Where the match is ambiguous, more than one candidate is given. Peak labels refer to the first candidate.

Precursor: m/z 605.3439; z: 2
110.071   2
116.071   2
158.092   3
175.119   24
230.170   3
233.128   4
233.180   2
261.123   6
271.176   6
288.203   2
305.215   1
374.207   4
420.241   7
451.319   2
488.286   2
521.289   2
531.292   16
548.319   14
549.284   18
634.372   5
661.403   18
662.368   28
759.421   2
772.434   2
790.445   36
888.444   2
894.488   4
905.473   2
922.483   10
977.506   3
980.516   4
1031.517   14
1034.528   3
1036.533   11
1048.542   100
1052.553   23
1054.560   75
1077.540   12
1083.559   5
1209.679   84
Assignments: 158.092 y1-NH3 | 175.119 y1 | 271.176 y2-NH3 | 288.203 y2 | 305.215 whole tag | 374.207 int. IPY | 420.241 b1 | 521.289 a2 | 531.292 y4-NH3 | 548.319 y4 | 549.284 b2 | 634.372 a3 | 661.403 y5 | 662.368 b3 | 759.421 b4 | 772.434 y6-H2O | 790.445 y6 | 894.488 a5 | 922.483 b5 | 1209.679 precursor
Sequence: [+304.2071]-DEIPYLR (low); [+304.2071]-DELPYLR (low)
Observed mass: 1208.673 Da

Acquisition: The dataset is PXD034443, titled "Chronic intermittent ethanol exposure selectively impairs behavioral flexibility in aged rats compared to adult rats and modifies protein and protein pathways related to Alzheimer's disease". The sample originates from Rattus norvegicus. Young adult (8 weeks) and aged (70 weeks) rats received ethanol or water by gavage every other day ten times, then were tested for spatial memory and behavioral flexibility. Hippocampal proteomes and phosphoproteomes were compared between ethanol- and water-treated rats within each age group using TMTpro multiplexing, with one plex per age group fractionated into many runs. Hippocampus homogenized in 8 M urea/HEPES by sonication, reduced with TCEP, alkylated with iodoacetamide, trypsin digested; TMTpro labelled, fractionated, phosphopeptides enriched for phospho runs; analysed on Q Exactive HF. The proteins underwent trypsin digestion. Note that the instrument was Q Exactive HF.